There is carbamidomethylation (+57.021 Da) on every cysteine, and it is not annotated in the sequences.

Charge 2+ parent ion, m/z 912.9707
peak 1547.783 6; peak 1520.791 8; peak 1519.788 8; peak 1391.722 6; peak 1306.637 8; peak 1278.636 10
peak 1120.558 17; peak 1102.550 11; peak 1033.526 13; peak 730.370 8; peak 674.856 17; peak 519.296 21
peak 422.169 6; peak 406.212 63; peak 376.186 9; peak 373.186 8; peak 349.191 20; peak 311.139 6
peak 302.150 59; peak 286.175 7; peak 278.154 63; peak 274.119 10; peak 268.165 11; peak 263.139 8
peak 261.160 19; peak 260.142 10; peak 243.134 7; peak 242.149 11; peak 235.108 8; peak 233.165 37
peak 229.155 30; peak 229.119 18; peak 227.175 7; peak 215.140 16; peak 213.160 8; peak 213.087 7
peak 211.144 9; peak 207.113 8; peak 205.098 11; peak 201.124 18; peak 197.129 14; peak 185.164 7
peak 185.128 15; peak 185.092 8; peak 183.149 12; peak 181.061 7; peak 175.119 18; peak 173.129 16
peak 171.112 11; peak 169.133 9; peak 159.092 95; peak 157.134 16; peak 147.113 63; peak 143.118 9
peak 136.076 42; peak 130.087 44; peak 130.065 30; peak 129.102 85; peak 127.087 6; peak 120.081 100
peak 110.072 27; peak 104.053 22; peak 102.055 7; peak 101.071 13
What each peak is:
y1 +K: 147.11
y2 +M: 278.15
y3 +A: 349.19
y4 +G: 406.21
y5 +L: 519.30
y12++: 674.86
b2 +FL: 261.16
b9: 1033.53
b10 +S: 1120.56
b11 +W: 1306.64
b14 +LGA: 1547.78
y1-H2O: 129.10
y1-NH3: 130.09
y2-H2O: 260.14
b10-H2O: 1102.55
b13-NH3++: 730.37
a2: 233.17
a14: 1519.79
internal-LG-CO: 143.12
internal-LA-CO: 157.13
internal-LG: 171.11
internal-LA: 185.13
internal-LT-H2O: 197.13
internal-LT: 215.14
internal-LGA: 242.15
internal-EL: 243.13
internal-SW: 274.12
internal-SRE: 373.19
imm. E: 102.06
imm. M: 104.05
imm. F: 120.08
imm. W: 159.09
a14 isotope: 1520.79
Best hit: FLTDSRELASWLGAMK (0.98)
Mods: none
Monoisotopic mass: 1823.9240 Da
Explained intensity: 66%
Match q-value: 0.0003
Residues whose order the peaks leave open: F1-L2, T3-D4, S5-A9

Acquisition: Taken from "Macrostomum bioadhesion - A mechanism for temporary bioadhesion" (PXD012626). Sample organism: Macrostomum lignano. The sample: strain: DV1. Digestion: trypsin. Fragmentation by HCD; spectra measured on Q Exactive.